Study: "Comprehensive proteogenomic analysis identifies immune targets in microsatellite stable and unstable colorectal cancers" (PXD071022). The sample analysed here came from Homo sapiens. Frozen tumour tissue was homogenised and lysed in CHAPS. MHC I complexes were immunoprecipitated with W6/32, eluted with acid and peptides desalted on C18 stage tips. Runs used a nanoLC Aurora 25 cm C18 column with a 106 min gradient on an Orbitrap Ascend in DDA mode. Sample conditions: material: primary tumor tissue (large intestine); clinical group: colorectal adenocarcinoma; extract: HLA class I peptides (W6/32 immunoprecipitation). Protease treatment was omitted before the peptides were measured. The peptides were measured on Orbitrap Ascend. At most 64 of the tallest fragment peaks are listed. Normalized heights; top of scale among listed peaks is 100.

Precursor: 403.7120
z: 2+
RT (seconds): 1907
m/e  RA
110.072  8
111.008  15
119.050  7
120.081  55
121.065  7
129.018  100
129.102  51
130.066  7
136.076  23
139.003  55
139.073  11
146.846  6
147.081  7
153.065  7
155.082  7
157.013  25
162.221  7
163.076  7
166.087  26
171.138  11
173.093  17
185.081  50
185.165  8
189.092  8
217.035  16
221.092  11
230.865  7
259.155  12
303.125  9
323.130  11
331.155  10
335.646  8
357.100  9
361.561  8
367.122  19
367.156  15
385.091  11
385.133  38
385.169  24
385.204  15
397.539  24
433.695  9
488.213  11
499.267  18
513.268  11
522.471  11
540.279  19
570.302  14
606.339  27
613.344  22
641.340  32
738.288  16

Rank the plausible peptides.
AEARAAAF
Conf.: 0.90

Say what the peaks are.
166.09: y1
606.34: y6
499.27: b5
570.30: b6
641.34: b7
173.09: a2
613.34: a7
120.08: imm F